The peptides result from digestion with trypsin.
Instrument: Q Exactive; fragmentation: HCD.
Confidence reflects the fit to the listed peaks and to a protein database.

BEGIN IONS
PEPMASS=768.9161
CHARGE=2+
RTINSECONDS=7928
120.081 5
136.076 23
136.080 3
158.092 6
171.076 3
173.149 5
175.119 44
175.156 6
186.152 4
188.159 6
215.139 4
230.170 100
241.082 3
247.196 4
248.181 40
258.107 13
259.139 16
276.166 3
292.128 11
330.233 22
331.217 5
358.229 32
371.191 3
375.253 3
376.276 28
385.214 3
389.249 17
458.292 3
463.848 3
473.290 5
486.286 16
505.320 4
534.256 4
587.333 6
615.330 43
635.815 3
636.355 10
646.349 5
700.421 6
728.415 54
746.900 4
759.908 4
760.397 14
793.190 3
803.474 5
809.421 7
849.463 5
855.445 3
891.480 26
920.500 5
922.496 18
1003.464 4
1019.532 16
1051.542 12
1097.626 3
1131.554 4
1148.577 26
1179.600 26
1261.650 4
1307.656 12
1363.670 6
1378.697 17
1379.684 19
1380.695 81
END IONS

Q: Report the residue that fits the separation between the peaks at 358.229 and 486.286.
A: The observed gap, 128.057, agrees with the residue mass of glutamine (Q), 128.059.

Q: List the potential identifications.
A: (tmt)-QQEIYQELTR
Est. probability: 99%

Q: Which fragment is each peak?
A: 230.170 (tag ion), 728.415 (b4+), 175.119 (y1+), 615.330 (b3+), 358.229 (b1+), 1179.600 (y9+), 1148.577 (b7+), 891.480 (b5+), 136.076 (immonium Y), 330.233 (a1+), 922.496 (y7+), 389.249 (y3+), 1019.532 (b6+), 486.286 (b2+), 259.139 (y2-NH3+), 760.397 (precursor-NH3++), 258.107 (internal QE), 1051.542 (y8+), 292.128 (internal YQ), 809.421 (y6+), 700.421 (a4+), 158.092 (y1-NH3+), 587.333 (a3+), 646.349 (y5+), 759.908 (precursor-H2O++), 215.139 (internal LT), 1261.650 (b8+), 1131.554 (b7-NH3+), 534.256 (internal QEIY), 276.166 (y2+), 371.191 (internal QEI), 458.292 (a2+)

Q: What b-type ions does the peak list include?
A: b1, b2, b3, b4, b5, b6, b7 and b8.

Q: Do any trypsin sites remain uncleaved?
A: Zero.

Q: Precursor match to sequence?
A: We calculate m/z 768.9146, so the error is +1.9 ppm.